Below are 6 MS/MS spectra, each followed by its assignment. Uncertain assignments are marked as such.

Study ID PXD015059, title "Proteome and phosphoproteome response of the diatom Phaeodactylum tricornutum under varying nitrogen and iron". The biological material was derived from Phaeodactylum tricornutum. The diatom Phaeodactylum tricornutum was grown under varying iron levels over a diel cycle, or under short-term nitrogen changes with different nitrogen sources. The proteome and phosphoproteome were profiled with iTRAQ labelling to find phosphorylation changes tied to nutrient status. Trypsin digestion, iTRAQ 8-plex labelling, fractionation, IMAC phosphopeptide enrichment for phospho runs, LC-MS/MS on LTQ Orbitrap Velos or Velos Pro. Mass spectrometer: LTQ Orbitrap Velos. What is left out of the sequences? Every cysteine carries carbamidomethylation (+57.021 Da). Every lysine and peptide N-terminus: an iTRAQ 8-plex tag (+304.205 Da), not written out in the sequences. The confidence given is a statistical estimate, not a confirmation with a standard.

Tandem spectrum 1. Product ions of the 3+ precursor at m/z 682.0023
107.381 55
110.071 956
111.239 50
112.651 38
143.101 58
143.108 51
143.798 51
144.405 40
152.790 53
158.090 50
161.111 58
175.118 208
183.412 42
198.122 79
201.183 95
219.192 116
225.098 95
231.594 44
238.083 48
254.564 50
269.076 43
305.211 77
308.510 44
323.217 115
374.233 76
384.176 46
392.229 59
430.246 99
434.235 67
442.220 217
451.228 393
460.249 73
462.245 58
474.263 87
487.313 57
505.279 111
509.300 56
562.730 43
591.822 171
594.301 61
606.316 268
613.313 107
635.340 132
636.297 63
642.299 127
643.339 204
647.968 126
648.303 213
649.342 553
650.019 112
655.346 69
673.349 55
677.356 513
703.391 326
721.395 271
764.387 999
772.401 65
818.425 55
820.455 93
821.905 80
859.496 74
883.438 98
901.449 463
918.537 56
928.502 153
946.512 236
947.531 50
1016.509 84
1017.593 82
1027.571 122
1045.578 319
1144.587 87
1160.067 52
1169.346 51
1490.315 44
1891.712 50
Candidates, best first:
- SLTDVGS(ph)VHSATAASTR - weak, 50%
- S(ph)LTDVGSVHSATAASTR - very weak, 30%
- SLT(ph)DVGSVHSATAASTR - very weak, 15%
The doubt is over which residue is modified.
Ions assigned (first sequence): Imm-H at 110.071, y1-NH3 at 158.090, y1 at 175.118, internal-HS at 225.098, cleaved tag at 305.211, y4 at 434.235, y9-H2O++ at 442.220, y9++ at 451.228, b2-H2O at 487.313, y5 at 505.279, b9-H3PO4++ at 591.822, y6 at 606.316, y13-H3PO4++ at 613.313, b10-H3PO4++ at 635.340, prec-H3PO4+++ at 649.342, y7 at 677.356, b4-H2O at 703.391, b4 at 721.395, y8 at 764.387, b5 at 820.455, b6-H2O at 859.496, y9-H2O at 883.438, y9 at 901.449, b7-H3PO4 at 946.512, b7-H3PO4 isotope at 947.531, b8-H3PO4 at 1045.578

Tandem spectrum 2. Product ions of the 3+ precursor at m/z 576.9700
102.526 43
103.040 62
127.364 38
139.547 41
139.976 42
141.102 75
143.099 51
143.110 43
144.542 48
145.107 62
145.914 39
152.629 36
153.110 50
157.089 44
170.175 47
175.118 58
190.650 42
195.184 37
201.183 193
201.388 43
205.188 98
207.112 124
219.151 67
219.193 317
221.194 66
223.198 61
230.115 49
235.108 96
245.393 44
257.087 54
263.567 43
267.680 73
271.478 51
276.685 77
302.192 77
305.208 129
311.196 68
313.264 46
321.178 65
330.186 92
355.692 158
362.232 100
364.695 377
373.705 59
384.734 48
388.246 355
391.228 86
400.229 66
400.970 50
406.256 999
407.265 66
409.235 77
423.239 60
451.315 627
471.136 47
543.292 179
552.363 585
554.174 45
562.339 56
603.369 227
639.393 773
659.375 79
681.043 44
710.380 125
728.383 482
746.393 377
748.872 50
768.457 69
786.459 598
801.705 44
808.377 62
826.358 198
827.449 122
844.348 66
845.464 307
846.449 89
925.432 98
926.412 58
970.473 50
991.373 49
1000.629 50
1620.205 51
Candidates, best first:
- TPS(ph)SSVFSTK - moderate, 65%
- TPSS(ph)SVFSTK - very weak, 20%
- T(ph)PSSSVFSTK - very weak, 10%
The doubt is over which residue is modified.
Ions assigned (first sequence): internal-FS-CO at 207.112, internal-FS at 235.108, y2-H2O++ at 267.680, y2++ at 276.685, cleaved tag at 305.208, y3-H2O++ at 311.196, y4-H2O++ at 384.734, b1 at 406.256, b1 isotope at 407.265, y1 at 451.315, y2 at 552.363, y3 at 639.393, b5-H3PO4 at 746.393, y4-H2O at 768.457, y4 at 786.459, b5-H2O at 826.358, b6-H3PO4 at 845.464, b6-H2O at 925.432

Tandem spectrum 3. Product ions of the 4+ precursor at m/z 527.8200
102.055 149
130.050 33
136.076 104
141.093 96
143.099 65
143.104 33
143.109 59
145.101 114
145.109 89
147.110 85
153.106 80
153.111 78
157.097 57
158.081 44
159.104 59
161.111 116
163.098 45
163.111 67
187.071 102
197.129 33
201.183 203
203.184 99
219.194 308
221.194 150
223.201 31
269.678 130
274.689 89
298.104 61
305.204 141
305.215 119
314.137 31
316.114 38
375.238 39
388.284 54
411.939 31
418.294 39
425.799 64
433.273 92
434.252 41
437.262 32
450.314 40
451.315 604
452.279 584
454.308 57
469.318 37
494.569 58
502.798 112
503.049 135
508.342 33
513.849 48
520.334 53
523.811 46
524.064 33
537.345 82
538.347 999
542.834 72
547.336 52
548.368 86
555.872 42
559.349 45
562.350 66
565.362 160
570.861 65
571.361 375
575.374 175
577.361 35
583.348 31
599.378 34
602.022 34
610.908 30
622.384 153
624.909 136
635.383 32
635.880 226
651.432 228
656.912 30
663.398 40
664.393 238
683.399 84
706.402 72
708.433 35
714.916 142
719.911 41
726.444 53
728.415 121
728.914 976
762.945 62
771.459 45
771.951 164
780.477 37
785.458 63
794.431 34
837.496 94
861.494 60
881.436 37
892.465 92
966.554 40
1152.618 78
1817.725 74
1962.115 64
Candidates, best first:
- FIGSKEGEISK isolated at M+1 - very strong, 99%
Chemical formula: C74[13C]21H159N22[15N]3O27; Calculated monoisotopic mass: 2106.2453 Da; Explained intensity: 53%
Ions assigned: Imm-E at 102.055, internal-EG at 187.071, y2++ at 269.678, internal-EGE-H2O at 298.104, cleaved tag at 305.215, internal-EGE at 316.114, y1 at 451.315, b1 at 452.279, y2-H2O at 520.334, y2 at 538.347, internal-GSK-H2O at 559.349, b5-H2O++ at 562.350, b2 at 565.362, b5++ at 571.361, internal-GSK at 577.361, b3 at 622.384, b6++ at 635.880, y3 at 651.432, b7++ at 664.393, internal-GSKE at 706.402, b8-H2O++ at 719.911, b8++ at 728.914, y9-H2O++ at 762.945, y9++ at 771.951, y4 at 780.477, b9++ at 785.458, y5 at 837.496

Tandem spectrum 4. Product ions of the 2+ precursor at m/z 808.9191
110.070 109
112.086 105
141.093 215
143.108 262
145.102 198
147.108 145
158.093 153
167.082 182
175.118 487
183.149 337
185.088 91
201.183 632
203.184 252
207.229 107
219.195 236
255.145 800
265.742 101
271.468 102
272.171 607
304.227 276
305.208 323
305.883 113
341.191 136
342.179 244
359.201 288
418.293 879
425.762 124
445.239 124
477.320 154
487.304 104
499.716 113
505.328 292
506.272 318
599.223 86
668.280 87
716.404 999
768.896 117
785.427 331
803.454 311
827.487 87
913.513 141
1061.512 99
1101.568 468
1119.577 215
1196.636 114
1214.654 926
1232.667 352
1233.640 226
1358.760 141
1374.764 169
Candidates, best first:
- LSTQS(ph)PIFSPR - very strong, 99%
Chemical formula: C62[13C]7H114N18[15N]O23P; Calculated monoisotopic mass: 1615.8278 Da; Error: -2.6 ppm; Explained intensity: 53%
Ions assigned: Imm-R-NH3 at 112.086, y1-NH3 at 158.093, internal-SP-H2O at 167.082, y1 at 175.118, internal-SP at 185.088, y2-NH3 at 255.145, y2 at 272.171, cleaved tag at 305.208, y3-H2O at 341.191, y3-NH3 at 342.179, y3 at 359.201, b1 at 418.293, internal-PIFS at 445.239, b2 at 505.328, y4 at 506.272, y6 at 716.404, y7-H3PO4 at 785.427, b5-H3PO4 at 803.454, y10-H3PO4 at 1101.568

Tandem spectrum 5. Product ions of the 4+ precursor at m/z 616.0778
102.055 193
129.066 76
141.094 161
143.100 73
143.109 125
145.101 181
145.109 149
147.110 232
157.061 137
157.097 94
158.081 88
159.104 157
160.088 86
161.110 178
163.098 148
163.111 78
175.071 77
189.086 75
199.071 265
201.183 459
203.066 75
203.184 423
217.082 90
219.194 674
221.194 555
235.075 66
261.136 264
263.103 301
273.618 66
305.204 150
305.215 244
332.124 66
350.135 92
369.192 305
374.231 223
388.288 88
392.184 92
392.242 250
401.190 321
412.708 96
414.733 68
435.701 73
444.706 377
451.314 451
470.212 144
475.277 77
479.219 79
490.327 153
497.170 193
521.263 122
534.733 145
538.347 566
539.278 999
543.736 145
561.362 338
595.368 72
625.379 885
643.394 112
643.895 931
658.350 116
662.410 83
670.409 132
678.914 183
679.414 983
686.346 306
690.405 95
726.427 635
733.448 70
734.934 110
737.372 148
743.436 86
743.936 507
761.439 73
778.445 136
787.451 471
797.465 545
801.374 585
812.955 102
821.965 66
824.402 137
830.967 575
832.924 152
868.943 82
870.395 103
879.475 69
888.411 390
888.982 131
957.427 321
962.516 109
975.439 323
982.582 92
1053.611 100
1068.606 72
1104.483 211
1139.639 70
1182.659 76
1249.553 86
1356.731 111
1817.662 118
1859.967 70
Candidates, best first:
- SM(ox)FDSSEAGKATSSK - very strong, 99%
Chemical formula: C83[13C]21H173N26[15N]3O36S; Calculated monoisotopic mass: 2460.2934 Da; Error: -4.6 ppm; Explained intensity: 63%
Ions assigned: Imm-E at 102.055, internal-AG at 129.066, internal-SS-H2O at 157.061, internal-SS at 175.071, internal-TS at 189.086, internal-SE-H2O at 199.071, internal-DS at 203.066, internal-SE at 217.082, internal-FD at 263.103, cleaved tag at 305.215, internal-FDS-H2O at 332.124, internal-FDS at 350.135, b1 at 392.242, y1 at 451.314, b2-CH4SO at 475.277, internal-GK at 490.327, internal-M(ox)FDS at 497.170, b2-H2O at 521.263, y2 at 538.347, b2 at 539.278, internal-AGK at 561.362, y3 at 625.379, y7++ at 643.895, a3 at 658.350, internal-GKAT at 662.410, y8-H2O++ at 670.409, y8++ at 679.414, b3 at 686.346, internal-EAGK at 690.405, y4 at 726.427, y9-H2O++ at 734.934, b4-CH4SO at 737.372, y9++ at 743.936, y10-H2O++ at 778.445, y10++ at 787.451, y5 at 797.465, b4 at 801.374, y11-H2O++ at 821.965, b10-NH3++ at 824.402, y11++ at 830.967, b10++ at 832.924, b5-H2O at 870.395, y12-H2O++ at 879.475, b5 at 888.411, b6-H2O at 957.427, b6 at 975.439, b7 at 1104.483, b13-CH4SO at 1859.967

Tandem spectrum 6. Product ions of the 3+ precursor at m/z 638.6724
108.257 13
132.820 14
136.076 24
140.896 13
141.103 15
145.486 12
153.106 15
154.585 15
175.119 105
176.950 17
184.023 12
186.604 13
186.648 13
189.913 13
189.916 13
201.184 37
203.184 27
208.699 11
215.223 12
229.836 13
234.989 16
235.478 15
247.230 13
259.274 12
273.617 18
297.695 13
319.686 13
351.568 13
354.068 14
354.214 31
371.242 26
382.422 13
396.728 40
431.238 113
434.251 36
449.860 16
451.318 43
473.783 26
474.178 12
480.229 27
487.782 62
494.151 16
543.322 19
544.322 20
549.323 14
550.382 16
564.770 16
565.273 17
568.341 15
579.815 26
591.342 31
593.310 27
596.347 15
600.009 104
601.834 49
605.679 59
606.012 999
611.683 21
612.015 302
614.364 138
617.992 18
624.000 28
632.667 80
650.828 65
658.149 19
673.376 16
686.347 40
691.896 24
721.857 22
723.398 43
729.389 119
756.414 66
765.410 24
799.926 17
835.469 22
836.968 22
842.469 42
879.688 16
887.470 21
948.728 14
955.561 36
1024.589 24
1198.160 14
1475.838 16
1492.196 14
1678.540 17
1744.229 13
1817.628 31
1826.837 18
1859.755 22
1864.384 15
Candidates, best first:
- ETTRS(ph)LIDAATPVR - strong, 90%
Chemical formula: C71[13C]7H137N23[15N]O29P; Calculated monoisotopic mass: 1912.9926 Da; Error: +1.4 ppm; Explained intensity: 58%
Ions assigned: y1 at 175.119, y3-NH3 at 354.214, y3 at 371.242, b4++ at 396.728, b5-H3PO4++ at 431.238, b1 at 434.251, b5++ at 480.229, b6-H3PO4++ at 487.782, y5 at 543.322, b7-H3PO4++ at 544.322, b7++ at 593.310, y6-H2O at 596.347, b8-H3PO4++ at 601.834, prec-H3PO4+++ at 606.012, y6 at 614.364, prec-H2O+++ at 632.667, b8++ at 650.828, b9++ at 686.347, y13-H3PO4++ at 691.896, b10++ at 721.857, b11-H3PO4++ at 723.398, y7 at 729.389, y8 at 842.469, y9 at 955.561, y10-H3PO4 at 1024.589